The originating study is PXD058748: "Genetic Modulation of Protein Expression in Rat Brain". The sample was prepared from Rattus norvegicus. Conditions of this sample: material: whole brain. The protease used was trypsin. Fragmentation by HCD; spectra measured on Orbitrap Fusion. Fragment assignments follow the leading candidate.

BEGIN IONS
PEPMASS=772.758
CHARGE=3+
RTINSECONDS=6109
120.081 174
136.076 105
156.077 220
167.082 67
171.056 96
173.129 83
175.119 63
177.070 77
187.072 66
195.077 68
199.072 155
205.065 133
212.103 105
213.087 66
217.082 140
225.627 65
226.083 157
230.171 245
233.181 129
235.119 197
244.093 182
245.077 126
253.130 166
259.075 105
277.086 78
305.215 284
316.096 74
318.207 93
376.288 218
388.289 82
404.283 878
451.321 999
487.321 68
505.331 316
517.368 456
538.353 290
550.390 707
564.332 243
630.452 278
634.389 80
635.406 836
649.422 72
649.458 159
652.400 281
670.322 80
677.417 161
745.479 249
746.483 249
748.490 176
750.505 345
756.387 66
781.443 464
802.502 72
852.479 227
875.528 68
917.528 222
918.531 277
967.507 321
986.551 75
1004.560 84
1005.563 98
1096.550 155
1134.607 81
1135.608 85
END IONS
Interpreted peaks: 451.32 (y1 +K[+304.2071]), 550.39 (y2 +V), 649.46 (y3 +V), 750.51 (y4 +T), 404.28 (b1 +[+304.2071]-V), 505.33 (b2 +T), 652.40 (b3 +F), 781.44 (b4 +E), 852.48 (b5 +A), 967.51 (b6 +D), 1096.55 (b7 +E), 487.32 (b2-18), 634.39 (b3-18), 376.29 (a1), 187.07 (int(AD)), 217.08 (int(DE-28)), 226.08 (int(EN-18)), 244.09 (int(EN)), 245.08 (int(DE)), 120.08 (immonium F), 305.22 (tag ion)
Likeliest peptide: [+304.2071]-VTFEADENENITVVK[+304.2071] (confidence 0.99)
Modifications: a TMTpro tag on the N-terminus and a TMTpro tag on K15
Formula: C90[13C]14H168N20[15N]4O34
Theoretical neutral mass: 2315.2506 Da
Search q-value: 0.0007
Observed mass: 2315.252 Da